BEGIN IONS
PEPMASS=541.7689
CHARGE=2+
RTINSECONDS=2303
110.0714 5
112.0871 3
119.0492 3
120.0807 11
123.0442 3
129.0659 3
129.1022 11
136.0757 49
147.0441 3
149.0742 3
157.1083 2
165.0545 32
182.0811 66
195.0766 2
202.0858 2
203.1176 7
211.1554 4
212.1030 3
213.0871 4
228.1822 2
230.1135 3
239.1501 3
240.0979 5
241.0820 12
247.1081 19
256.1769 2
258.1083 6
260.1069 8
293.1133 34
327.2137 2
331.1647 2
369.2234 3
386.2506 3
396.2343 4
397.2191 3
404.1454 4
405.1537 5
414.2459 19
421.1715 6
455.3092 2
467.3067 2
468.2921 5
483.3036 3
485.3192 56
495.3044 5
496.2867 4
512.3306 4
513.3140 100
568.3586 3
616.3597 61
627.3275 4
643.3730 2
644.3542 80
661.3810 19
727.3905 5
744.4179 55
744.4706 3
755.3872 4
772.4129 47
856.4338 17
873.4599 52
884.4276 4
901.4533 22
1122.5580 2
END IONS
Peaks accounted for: immonium R-NH3 at 112.09; immonium Y at 136.08; y1 at 182.08; a2 at 228.18; internal-QE-CO at 230.11; b2-NH3 at 239.15; internal-QE-H2O at 240.10; b2 at 256.18; internal-QE at 258.11; internal-MQ at 260.11; y2-H2O at 293.11; b3 at 327.21; a4 at 386.25; b4-H2O at 396.23; b4-NH3 at 397.22; b4 at 414.25; y3-H2O at 421.17; a5 at 485.32; b5-H2O at 495.30; b5-NH3 at 496.29; b5 at 513.31; a6 at 616.36; b6-NH3 at 627.33; b6 at 644.35; a7 at 744.42; b7-NH3 at 755.39; b7 at 772.41; a8 at 873.46; b8-NH3 at 884.43; b8 at 901.45
Proposed sequence: RVASVMQEY
Certainty: 99%
Other possibilities: none
Modified residues: none
Theoretical neutral mass: 1081.5226 Da
Precursor mass error: +0.6 ppm
Bond coverage: 7 of 8
Protein: Proteasome subunit alpha type-2 (PSMA2, P25787)
Species: Homo sapiens
Observed mass: 1081.523 Da

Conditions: Origin (species): Homo sapiens. Experimental condition: material: lung tumor tissue; clinical group: non-small cell lung carcinoma; extract: MHC class I immunoprecipitation (W6/32), eluted peptides. The workflow contained no protease digestion step. Instrument of acquisition: orbitrap.